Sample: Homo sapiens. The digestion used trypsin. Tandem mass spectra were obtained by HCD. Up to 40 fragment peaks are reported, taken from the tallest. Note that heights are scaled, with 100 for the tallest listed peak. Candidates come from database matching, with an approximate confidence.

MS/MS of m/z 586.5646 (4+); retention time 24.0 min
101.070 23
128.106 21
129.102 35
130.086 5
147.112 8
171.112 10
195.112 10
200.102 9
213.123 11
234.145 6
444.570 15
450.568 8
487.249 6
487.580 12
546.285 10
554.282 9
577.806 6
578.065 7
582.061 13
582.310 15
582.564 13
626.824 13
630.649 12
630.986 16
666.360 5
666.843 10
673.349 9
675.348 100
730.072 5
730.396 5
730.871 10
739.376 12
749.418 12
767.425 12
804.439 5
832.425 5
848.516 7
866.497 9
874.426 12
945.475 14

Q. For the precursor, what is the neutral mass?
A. 2342.229 Da, where the mass equals 4 times (m/z − 1.00728).

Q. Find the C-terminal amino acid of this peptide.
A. Residue: lysine (K).

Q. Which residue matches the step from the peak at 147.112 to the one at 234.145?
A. Peak-to-peak difference 87.033; matches serine (S), residue mass 87.032.

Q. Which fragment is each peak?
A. 147.112 [y1 +K]; 234.145 [y2 +S]; 546.285 [y5 +PNT]; 626.824 [y11^2]; 675.348 [y12^2 +P]; 450.568 [y12^3]; 739.376 [y13^2 +Q]; 832.425 [y15^2 +SV]; 945.475 [y17^2 +PE]; 630.649 [y17^3]; 673.349 [y18^3 +K]; 213.123 [b2 +(ac)-LG]; 767.425 [b7]; 866.497 [b8 +V]; 129.102 [y1-18]; 130.086 [y1-17]; 730.871 [y13-17^2]; 195.112 [b2-18]; 749.418 [b7-18]; 128.106 [a1]; 582.061 [prec-18^4]; 582.310 [prec-17^4]; 171.112 [int(GI)]; 101.070 [imm Q]; 582.564 [prec-17^4 iso1]; 630.986 [y17^3 iso1]

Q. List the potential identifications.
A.
* (ac)-LGIKPESVQPHRPTTNPNTSK: secure

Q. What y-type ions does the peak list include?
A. y1, y2, y5, y11, y12, y13, y15, y17 and y18.

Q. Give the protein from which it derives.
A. Cysteine and glycine-rich protein 2 (CSRP2, Q16527), residues 88 to 108.